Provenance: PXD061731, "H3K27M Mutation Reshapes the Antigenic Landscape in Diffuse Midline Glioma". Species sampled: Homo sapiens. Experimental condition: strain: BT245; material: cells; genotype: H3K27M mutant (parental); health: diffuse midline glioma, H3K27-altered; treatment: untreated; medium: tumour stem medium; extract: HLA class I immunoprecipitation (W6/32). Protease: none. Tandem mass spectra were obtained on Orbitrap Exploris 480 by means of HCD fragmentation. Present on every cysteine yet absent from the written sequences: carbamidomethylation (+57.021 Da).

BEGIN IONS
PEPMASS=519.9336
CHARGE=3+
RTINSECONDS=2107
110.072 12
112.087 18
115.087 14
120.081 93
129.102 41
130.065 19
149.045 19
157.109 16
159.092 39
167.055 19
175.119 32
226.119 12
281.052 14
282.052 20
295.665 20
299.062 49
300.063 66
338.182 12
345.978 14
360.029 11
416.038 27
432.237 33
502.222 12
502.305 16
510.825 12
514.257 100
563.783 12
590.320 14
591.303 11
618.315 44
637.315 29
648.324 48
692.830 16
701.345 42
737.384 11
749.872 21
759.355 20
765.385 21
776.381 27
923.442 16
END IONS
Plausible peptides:
1) RQFWFQGNRYR (0.99)
Elemental formula: C72H100N24O16; Precursor mass error: +2.6 ppm; Bonds covered: 7 of 10; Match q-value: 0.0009; Protein's organism: Homo sapiens; Precursor neutral mass: 1556.779 Da; Residues whose order the peaks leave open: Q6-R9
Peak assignments: 112.087 -> imm. R-NH3, 120.081 -> imm. F, 157.109 -> y1-H2O+, 159.092 -> imm. W, 175.119 -> y1+, 338.182 -> y2+, 432.237 -> b3+, 514.257 -> p-NH3+++, 563.783 -> y8++, 590.320 -> y4-H2O+, 591.303 -> y4-NH3+, 618.315 -> b4+, 637.315 -> y9++, 648.324 -> y5-NH3+, 692.830 -> y10-NH3++, 701.345 -> y10++, 765.385 -> b5+, 776.381 -> y6-NH3+, 923.442 -> y7-NH3+